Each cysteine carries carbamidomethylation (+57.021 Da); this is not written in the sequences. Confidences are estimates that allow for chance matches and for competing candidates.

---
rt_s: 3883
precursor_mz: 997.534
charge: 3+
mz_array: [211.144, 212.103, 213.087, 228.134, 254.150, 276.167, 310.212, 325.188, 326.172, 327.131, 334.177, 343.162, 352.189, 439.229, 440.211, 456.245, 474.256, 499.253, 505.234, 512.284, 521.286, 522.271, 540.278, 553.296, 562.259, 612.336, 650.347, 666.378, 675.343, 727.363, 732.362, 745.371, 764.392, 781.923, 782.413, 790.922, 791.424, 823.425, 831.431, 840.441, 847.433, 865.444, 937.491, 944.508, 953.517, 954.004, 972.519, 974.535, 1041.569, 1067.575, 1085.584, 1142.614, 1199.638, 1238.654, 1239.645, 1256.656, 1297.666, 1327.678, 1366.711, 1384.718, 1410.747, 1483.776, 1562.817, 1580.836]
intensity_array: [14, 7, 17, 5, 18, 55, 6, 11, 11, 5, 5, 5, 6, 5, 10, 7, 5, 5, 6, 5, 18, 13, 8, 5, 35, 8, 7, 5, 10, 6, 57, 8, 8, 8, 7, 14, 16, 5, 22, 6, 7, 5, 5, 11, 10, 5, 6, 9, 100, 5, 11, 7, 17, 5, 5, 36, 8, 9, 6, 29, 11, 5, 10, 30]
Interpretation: LSSSVGVDLLNPDLPVGAGGTPLVGIGGGDTR (confidence 50%); alternatively LSSSVGVDLLNPDLPVGAGGTPLVGLGGGDTR (confidence 50%)
Leucine and isoleucine cannot be told apart here.
Measured neutral mass: 2989.580 Da
Annotated peaks (top candidate):
  211.144 int(LP)
  212.103 int(NP)
  213.087 int(PD)
  228.134 int(LN)
  254.150 int(PVG)
  276.167 y2
  310.212 int(LPV)
  325.188 int(LNP)
  326.172 int(PDL)
  327.131 int(NPD)
  439.229 int(PVGAGG)
  440.211 int(LNPD)
  456.245 b5-H2O
  474.256 b5
  505.234 y5
  512.284 y11-H2O^2
  521.286 y11^2
  562.259 y6
  612.336 b7-H2O
  675.343 y7
  727.363 b8-H2O
  732.362 y8
  745.371 b8
  781.923 y18-H2O^2
  782.413 y18-NH3^2
  790.922 y18^2
  791.424 y18^2 isotope
  831.431 y9
  840.441 b9-H2O
  944.508 y10
  1041.569 y11
  1067.575 b11-H2O
  1085.584 b11
  1142.614 y12
  1199.638 y13
  1238.654 y14-H2O
  1256.656 y14
  1297.666 b13
  1366.711 y16-H2O
  1384.718 y16
  1410.747 b14
  1483.776 y17
  1562.817 y18-H2O
  1580.836 y18

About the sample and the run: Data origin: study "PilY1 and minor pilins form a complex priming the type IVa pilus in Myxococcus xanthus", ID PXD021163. Source organism: Myxococcus xanthus DK 1622. The sample: strain: DK1622 derivative. The protease used was trypsin. The measurements were made on Q Exactive.